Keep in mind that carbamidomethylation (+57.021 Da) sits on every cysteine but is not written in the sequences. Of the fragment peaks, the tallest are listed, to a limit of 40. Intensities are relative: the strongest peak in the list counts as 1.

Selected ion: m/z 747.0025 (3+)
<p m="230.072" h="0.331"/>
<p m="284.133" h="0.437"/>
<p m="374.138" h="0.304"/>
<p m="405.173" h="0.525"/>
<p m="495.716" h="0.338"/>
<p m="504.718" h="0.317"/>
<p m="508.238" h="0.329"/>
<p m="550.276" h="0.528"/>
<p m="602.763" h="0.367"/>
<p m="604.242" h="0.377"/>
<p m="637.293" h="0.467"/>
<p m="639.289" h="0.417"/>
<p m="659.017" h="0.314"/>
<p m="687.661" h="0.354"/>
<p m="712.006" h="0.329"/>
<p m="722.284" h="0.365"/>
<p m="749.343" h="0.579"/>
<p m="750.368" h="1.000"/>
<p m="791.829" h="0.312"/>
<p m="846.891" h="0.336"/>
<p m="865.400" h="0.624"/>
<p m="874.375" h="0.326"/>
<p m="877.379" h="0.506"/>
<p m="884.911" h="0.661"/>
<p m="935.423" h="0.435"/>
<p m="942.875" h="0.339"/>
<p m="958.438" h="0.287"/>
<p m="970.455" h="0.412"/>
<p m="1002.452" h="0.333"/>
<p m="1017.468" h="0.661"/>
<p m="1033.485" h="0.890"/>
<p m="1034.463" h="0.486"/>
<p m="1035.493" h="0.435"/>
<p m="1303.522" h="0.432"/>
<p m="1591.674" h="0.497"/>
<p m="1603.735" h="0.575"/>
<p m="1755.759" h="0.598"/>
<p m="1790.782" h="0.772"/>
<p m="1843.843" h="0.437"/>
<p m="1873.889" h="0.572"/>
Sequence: DGEALYM[Oxidation]HCLPADISGVSCK (0.90)
Modified residues: oxidation on M7 | Formula: C93H147N25O33S3 | Bond coverage: 6 of 19 | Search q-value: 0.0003
Annotation:
508.24: y10-18(2+)
637.29: y6
750.37: y7
865.40: y8
877.38: y15(2+)
1033.49: y10
1303.52: b11

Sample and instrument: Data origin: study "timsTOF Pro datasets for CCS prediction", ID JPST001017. Sample species: Escherichia coli. Tryptic digest of E. coli proteins, SCX StageTip fractionation, LC-MS/MS on timsTOF Pro with trapped ion mobility. Sample details: run type: fraction series; extract: tryptic digest, SCX StageTip fractionation; fraction: SCX fraction 1. Proteins were digested with trypsin. What were the spectra measured on? timsTOF Pro.